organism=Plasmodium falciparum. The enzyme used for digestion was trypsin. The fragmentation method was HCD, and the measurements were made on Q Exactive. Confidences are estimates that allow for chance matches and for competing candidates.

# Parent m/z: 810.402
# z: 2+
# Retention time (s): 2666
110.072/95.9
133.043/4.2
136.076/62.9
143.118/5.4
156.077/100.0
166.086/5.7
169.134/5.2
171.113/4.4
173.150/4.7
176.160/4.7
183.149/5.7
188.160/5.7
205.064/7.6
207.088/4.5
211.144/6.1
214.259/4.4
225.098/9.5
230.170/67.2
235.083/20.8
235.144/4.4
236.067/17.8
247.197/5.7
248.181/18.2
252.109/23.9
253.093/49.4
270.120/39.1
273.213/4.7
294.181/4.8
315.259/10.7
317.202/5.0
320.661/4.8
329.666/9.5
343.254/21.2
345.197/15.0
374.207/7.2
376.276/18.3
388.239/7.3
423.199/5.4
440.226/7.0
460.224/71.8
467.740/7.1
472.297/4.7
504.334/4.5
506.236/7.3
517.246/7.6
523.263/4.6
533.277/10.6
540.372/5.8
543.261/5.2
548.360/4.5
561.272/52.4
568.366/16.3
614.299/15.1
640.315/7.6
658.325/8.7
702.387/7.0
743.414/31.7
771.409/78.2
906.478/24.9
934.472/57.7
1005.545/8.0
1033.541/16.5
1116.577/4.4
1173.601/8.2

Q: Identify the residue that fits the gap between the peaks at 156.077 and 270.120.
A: The difference is 114.043, which corresponds to asparagine (N), residue mass 114.043.

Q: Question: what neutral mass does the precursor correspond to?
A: By the relation M = (m/z − 1.00728) × 2, M is 1618.789 Da.

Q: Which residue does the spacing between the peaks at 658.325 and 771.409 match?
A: Gap 113.084: leucine or isoleucine (L/I), residue mass 113.084.

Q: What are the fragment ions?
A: 156.077: y1 +H | 270.120: y2 +N | 440.226: y4 +GI | 345.197: b1 +[TMT6plex]-D | 460.224: b2 +D | 561.272: b3 +T | 658.325: b4 +P | 771.409: b5 +I | 934.472: b6 +Y | 1033.541: b7 +V | 252.109: y2-H2O | 253.093: y2-NH3 | 423.199: y4-NH3 | 523.263: y5-CH4SO | 543.261: b3-H2O | 640.315: b4-H2O | 1116.577: b8-CH4SO | 1173.601: b9-CH4SO | 317.202: a1 | 533.277: a3 | 743.414: a5 | 906.478: a6 | 1005.545: a7 | 143.118: internal-GI-CO | 171.113: internal-GI | 183.149: internal-PI-CO | 205.064: internal-M[Oxidation]G | 211.144: internal-PI | 374.207: internal-PIY | 110.072: imm(H) | 136.076: imm(Y) | 230.170: intact tag

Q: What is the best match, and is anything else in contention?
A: [TMT6plex]-DDTPIYVM[Oxidation]GINH (99%)

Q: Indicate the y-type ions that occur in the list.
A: y1, y2 and y4.

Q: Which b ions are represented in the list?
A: b1, b2, b3, b4, b5, b6 and b7.

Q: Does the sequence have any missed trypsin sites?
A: No missed sites.